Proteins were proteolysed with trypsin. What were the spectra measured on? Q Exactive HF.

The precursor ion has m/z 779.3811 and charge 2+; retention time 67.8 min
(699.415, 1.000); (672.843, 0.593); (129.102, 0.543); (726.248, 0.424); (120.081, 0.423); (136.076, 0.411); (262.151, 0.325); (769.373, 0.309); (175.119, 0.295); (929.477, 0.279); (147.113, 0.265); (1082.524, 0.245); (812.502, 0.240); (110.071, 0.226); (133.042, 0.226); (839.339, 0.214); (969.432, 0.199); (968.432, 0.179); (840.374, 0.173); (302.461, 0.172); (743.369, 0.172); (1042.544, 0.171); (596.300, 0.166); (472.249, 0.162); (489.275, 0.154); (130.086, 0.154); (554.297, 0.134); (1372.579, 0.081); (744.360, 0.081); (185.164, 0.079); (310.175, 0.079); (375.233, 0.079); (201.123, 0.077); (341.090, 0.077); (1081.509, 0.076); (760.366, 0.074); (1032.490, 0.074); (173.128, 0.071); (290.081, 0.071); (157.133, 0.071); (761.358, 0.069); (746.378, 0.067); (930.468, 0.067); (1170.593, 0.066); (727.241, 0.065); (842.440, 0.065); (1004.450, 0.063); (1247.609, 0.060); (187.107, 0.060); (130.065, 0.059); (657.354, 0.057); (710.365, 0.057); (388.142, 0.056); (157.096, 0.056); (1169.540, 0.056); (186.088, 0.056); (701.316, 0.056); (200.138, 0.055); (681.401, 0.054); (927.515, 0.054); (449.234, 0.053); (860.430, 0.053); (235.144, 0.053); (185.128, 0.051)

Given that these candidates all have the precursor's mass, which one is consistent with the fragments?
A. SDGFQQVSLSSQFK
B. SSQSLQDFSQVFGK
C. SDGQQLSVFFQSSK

The peptide is SDGQQLSVFFQSSK (C). Matched b and y ions stand at 2 for A, 1 for B and 9 for C.

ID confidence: 99%
Peak labels:
147.113  y1 +K
449.234  y4 +QSS
596.300  y5 +F
743.369  y6 +F
842.440  y7 +V
929.477  y8 +S
1042.544  y9 +L
1170.593  y10 +Q
388.142  b4
129.102  y1-H2O
130.086  y1-NH3
120.081  Imm-F